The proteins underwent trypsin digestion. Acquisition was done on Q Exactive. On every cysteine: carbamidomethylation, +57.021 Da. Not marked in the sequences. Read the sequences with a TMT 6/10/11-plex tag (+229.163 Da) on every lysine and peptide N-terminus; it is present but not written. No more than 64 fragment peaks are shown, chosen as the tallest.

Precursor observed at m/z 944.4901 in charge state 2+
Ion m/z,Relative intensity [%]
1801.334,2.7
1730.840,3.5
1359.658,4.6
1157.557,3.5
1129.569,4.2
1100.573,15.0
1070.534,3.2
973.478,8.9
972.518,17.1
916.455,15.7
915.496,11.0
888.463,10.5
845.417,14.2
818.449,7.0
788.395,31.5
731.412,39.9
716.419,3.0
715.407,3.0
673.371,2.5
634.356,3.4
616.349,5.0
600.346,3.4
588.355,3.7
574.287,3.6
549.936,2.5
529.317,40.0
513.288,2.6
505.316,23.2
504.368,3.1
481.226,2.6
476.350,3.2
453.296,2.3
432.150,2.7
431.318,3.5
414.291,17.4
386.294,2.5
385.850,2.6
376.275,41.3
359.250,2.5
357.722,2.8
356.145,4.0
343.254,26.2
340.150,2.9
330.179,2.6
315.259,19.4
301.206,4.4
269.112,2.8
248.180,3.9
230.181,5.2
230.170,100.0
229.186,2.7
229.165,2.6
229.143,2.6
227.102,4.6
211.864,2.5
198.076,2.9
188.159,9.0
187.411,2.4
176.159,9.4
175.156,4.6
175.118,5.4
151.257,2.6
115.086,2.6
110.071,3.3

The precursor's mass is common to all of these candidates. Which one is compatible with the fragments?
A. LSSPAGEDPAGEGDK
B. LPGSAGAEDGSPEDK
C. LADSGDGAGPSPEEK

C
Ion matches (b and y): 2 for A, 2 for B and 20 for C.

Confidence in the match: 99%
Annotation: 227.102 internal PE | 230.170 cleaved tag | 315.259 a1 | 343.254 b1 | 356.145 internal PEE | 359.250 y1-NH3 | 376.275 y1 | 386.294 a2 | 414.291 b2 | 505.316 y2 | 529.317 b3 | 588.355 a4 | 616.349 b4 | 634.356 y3 | 673.371 b5 | 731.412 y4 | 788.395 b6 | 818.449 y5 | 845.417 b7 | 888.463 a8 | 915.496 y6 | 916.455 b8 | 972.518 y7 | 973.478 b9 | 1070.534 b10 | 1100.573 y9 | 1129.569 a11 | 1157.557 b11 | 1359.658 y12